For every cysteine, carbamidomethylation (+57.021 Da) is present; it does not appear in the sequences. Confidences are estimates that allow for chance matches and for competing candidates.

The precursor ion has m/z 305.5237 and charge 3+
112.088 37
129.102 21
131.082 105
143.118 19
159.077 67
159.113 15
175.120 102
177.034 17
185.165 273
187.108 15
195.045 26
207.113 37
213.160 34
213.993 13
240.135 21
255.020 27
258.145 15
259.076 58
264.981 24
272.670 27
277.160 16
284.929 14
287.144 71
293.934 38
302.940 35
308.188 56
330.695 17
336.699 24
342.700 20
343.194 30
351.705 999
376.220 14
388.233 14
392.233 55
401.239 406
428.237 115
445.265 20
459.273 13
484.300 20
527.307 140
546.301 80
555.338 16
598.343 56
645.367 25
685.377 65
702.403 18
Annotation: {"175.120": "y1", "445.265": "y3", "272.670": "y4(2+)", "308.188": "y5(2+)", "702.403": "y6", "351.705": "y6(2+)", "401.239": "y7(2+)", "213.160": "b2", "428.237": "y3-17", "527.307": "y4-17", "598.343": "y5-17", "685.377": "y6-17", "342.700": "y6-18(2+)", "343.194": "y6-17(2+)", "392.233": "y7-18(2+)", "185.165": "a2", "131.082": "int(SA-28)", "159.077": "int(SA)", "159.113": "int(VS-28)", "187.108": "int(VS)", "240.135": "int(VSA-18)", "258.145": "int(VSA)", "112.088": "R-17 immonium"}
Assignment: LVSAVNRR
How sure: near certain, 99%
Modifications: none | Precursor mass error: +3.8 ppm | Backbone bonds with an ion: 6 of 7

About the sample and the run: Species sampled: Homo sapiens. The proteins were cleaved with trypsin. Fragmentation was carried out by HCD.